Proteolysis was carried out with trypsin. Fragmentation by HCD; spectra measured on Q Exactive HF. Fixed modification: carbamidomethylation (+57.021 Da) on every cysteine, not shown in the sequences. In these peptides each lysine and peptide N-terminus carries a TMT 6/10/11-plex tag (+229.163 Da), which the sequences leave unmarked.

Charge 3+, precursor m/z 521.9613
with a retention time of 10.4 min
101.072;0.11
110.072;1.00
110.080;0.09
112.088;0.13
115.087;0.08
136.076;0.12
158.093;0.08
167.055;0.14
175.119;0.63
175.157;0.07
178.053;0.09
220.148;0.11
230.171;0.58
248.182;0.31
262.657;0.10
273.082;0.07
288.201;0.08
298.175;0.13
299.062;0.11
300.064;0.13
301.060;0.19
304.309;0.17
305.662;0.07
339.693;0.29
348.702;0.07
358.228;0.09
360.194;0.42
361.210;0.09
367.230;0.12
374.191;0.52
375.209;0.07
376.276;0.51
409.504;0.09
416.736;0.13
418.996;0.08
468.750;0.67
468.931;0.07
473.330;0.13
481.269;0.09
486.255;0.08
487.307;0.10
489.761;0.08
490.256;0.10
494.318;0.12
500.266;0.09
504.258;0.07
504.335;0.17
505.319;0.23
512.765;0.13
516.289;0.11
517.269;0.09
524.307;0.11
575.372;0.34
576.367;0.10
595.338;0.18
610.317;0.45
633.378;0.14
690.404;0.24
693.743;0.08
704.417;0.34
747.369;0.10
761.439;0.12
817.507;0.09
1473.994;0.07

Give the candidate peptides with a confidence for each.
QHDHLEAQK
Posterior probability: 0.99

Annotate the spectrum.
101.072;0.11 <Q immonium>
110.072;1.00 <H immonium>
110.080;0.09 <n/a>
112.088;0.13 <n/a>
115.087;0.08 <n/a>
136.076;0.12 <n/a>
158.093;0.08 <n/a>
167.055;0.14 <n/a>
175.119;0.63 <n/a>
175.157;0.07 <n/a>
178.053;0.09 <n/a>
220.148;0.11 <n/a>
230.171;0.58 <whole tag>
248.182;0.31 <n/a>
262.657;0.10 <n/a>
273.082;0.07 <n/a>
288.201;0.08 <n/a>
298.175;0.13 <n/a>
299.062;0.11 <n/a>
300.064;0.13 <n/a>
301.060;0.19 <n/a>
304.309;0.17 <n/a>
305.662;0.07 <b3 2+>
339.693;0.29 <n/a>
348.702;0.07 <n/a>
358.228;0.09 <b1>
360.194;0.42 <n/a>
361.210;0.09 <n/a>
367.230;0.12 <n/a>
374.191;0.52 <b4 2+>
375.209;0.07 <n/a>
376.276;0.51 <y1>
409.504;0.09 <n/a>
416.736;0.13 <n/a>
418.996;0.08 <n/a>
468.750;0.67 <n/a>
468.931;0.07 <n/a>
473.330;0.13 <n/a>
481.269;0.09 <n/a>
486.255;0.08 <b6-H2O 2+>
487.307;0.10 <y2-NH3>
489.761;0.08 <n/a>
490.256;0.10 <n/a>
494.318;0.12 <n/a>
500.266;0.09 <n/a>
504.258;0.07 <n/a>
504.335;0.17 <y2>
505.319;0.23 <n/a>
512.765;0.13 <n/a>
516.289;0.11 <prec-NH3 3+>
517.269;0.09 <n/a>
524.307;0.11 <n/a>
575.372;0.34 <y3>
576.367;0.10 <n/a>
595.338;0.18 <n/a>
610.317;0.45 <b3>
633.378;0.14 <n/a>
690.404;0.24 <n/a>
693.743;0.08 <n/a>
704.417;0.34 <y4>
747.369;0.10 <b4>
761.439;0.12 <n/a>
817.507;0.09 <y5>
1473.994;0.07 <n/a>